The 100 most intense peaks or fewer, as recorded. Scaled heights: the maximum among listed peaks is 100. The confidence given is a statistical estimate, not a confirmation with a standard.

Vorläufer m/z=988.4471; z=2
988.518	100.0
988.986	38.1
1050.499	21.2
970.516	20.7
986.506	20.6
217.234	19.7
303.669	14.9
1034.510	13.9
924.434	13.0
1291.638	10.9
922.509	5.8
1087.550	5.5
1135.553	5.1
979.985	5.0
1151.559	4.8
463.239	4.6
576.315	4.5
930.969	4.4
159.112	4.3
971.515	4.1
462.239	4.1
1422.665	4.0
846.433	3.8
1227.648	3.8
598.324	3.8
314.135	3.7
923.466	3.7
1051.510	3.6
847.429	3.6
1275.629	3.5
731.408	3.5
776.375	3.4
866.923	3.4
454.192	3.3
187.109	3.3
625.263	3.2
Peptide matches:
* SVDTSM(ox)GFTPLGGVM(ox)MGTR, very low, 30%
* SVDTSM(ox)GFTPLGGVMM(ox)GTR, very low, 25%
* SVDTSMGFTPLGGVM(ox)M(ox)GTR, very low, 5%
Localization is not certain.
Identified fragments, taking the likeliest candidate:
159.112 → a2
187.109 → b2
970.516 → y10-CH4SO
971.515 → y10-CH4SO isotope
1034.510 → y10
1135.553 → y11

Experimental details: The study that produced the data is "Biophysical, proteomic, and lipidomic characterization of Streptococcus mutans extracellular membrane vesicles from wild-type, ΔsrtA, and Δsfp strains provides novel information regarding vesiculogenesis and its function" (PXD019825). The sample was taken from Streptococcus mutans serotype C. The sample: material: cytoplasmic membrane; medium: Terleckyj defined medium; genotype: wild type. Enzyme: trypsin. The peptides were measured on Q Exactive HF.